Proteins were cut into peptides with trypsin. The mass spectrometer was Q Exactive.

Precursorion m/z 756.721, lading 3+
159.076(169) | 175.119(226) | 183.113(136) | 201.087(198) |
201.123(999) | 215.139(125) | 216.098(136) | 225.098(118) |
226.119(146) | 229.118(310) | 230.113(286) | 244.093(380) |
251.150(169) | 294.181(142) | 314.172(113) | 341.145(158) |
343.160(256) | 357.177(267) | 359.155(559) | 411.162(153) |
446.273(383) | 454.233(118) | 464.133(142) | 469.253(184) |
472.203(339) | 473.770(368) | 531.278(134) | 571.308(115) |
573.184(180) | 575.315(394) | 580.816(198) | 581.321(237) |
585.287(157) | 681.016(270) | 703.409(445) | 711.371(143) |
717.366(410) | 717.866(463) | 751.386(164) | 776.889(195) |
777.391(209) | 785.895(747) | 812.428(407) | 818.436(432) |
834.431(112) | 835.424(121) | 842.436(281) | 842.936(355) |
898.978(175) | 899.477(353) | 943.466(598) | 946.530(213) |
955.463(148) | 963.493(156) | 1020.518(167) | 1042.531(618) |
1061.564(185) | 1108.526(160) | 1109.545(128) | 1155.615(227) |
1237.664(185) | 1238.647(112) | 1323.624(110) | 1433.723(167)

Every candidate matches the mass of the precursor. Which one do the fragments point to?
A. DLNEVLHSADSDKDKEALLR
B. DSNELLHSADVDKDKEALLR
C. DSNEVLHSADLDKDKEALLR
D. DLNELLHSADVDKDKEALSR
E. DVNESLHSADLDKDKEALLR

Option D.

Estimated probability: 99%
What each peak is:
- 159.076: internal SA
- 175.119: y1
- 201.087: internal EA
- 201.123: a2
- 216.098: internal NE-CO
- 225.098: internal HS
- 229.118: b2
- 244.093: internal NE
- 251.150: internal LH
- 314.172: internal EAL
- 343.160: b3
- 357.177: internal LNE
- 359.155: internal DKD
- 411.162: internal HSAD
- 446.273: y4
- 472.203: b4
- 473.770: y8++
- 531.278: y9++
- 575.315: y5
- 580.816: y10++
- 581.321: y10++ isotope
- 585.287: b5
- 703.409: y6
- 717.366: y13++
- 717.866: y13++ isotope
- 776.889: y14-H2O++
- 777.391: y14-H2O++ isotope
- 785.895: y14++
- 818.436: y7
- 835.424: b7
- 842.436: y15++
- 842.936: y15++ isotope
- 898.978: y16++
- 899.477: y16++ isotope
- 946.530: y8
- 963.493: y17++
- 1020.518: y18++
- 1061.564: y9
- 1108.526: b10
- 1433.723: y13